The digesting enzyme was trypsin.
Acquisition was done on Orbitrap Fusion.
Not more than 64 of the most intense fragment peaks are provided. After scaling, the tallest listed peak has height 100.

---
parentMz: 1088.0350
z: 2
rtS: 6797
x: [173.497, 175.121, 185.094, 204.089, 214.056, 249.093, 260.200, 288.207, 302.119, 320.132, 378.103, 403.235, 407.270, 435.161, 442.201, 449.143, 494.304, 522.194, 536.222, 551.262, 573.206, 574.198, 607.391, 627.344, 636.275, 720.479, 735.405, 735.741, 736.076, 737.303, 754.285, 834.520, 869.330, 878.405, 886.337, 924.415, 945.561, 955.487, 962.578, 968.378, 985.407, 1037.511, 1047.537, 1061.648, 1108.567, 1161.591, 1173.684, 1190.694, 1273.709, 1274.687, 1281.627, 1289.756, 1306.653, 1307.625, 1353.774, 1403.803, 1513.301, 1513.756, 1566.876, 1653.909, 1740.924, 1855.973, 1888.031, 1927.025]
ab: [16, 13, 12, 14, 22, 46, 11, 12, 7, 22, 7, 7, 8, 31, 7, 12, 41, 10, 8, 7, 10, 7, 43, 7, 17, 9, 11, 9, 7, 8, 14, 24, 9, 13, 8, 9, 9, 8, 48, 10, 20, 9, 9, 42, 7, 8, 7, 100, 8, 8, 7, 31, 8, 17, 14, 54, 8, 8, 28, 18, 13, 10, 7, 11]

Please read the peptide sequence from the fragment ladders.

The 2+ precursor at m/z 1088.0350 corresponds to a neutral mass of 2174.055 Da.

y ions read from the C-terminal end; the starting point is water plus a proton (19.018):
y2 260.200: +241.182 = a gap, perhaps K + L/I
y3 407.270: +147.070 = F
y4 494.304: +87.034 = S
y5 607.391: +113.087 = L/I
y6 720.479: +113.088 = L/I
y7 834.520: +114.041 = N
y8 962.578: +128.058 = Q
y9 1061.648: +99.070 = V
y10 1190.694: +129.046 = E
y11 1289.756: +99.062 = V
y12 1403.803: +114.047 = N
y13 1566.876: +163.073 = Y
y14 1653.909: +87.033 = S
y15 1740.924: +87.015 = S
How far from the last y ion to MH+? 434.14 = a stretch that the mass alone does not identify

Series: b; read from: N-terminus; start: a proton (1.007):
b2 249.093: +248.086 = a gap, perhaps M(+15.99) + T
b3 320.132: +71.039 = A
b4 435.161: +115.029 = D
b5 522.194: +87.033 = S
b? 886.337: +364.143 = a stretch that the mass alone does not identify
b? 985.407: +99.070 = V

Result: <gap 248.086>ADSSYNVEVQNLLSF<gap 241.182>, incomplete where a mass is shown. L = Leu or Ile.

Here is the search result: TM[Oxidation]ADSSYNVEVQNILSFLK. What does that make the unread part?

Gap 248.086 -> TM[Oxidation] (248.083)
Gap 241.182 -> LK (241.179)
Total: 2174.057 Da calculated, 2174.055 Da from the precursor.

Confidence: 99%
Fragment ions: 260.200 = y2, 407.270 = y3, 494.304 = y4, 607.391 = y5, 720.479 = y6, 834.520 = y7, 962.578 = y8, 1061.648 = y9, 1190.694 = y10, 1289.756 = y11, 1403.803 = y12, 1566.876 = y13, 1653.909 = y14, 1740.924 = y15, 1855.973 = y16, 1927.025 = y17, 249.093 = b2, 320.132 = b3, 435.161 = b4, 522.194 = b5, 886.337 = b8, 985.407 = b9, 945.561 = y8-NH3, 955.487 = y17-NH3++, 185.094 = b2-CH4SO, 302.119 = b3-H2O, 754.285 = b7-H2O, 968.378 = b9-NH3